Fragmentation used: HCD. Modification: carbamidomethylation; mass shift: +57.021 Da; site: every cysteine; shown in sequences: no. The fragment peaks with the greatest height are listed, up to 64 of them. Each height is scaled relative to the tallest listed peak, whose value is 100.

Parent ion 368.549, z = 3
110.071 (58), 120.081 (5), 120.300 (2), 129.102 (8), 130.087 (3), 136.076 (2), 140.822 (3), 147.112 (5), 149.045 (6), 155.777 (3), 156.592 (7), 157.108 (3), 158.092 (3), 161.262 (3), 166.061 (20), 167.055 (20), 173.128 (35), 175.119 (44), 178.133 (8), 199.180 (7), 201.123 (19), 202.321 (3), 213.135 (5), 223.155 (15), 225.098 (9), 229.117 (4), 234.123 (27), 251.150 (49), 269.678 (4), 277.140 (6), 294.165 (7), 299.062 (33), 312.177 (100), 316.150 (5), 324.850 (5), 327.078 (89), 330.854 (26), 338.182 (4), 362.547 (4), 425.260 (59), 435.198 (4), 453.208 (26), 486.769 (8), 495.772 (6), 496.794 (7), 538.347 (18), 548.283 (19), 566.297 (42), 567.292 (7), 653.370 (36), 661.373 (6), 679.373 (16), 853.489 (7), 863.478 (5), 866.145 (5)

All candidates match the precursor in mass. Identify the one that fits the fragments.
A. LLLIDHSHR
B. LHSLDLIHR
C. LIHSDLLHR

Candidate B. Count the b and y ions that match: 4 for A, 14 for B and 11 for C.

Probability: 0.99
Labelled peaks: 110.07 imm(H), 156.59 y2(2+), 157.11 y1-18, 158.09 y1-17, 173.13 int SL-28, 175.12 y1, 201.12 int SL, 213.14 y3(2+), 223.16 a2, 225.10 int HS, 229.12 int LD, 251.15 b2, 269.68 y4(2+), 294.17 y2-18, 312.18 y2, 316.15 int SLD, 330.85 y8(3+), 338.18 b3, 362.55 prec-18(3+), 425.26 y3, 453.21 int HSLD, 486.77 y8-18(2+), 495.77 y8(2+), 538.35 y4, 548.28 b5-18, 566.30 b5, 653.37 y5, 661.37 b6-18, 679.37 b6, 853.49 y7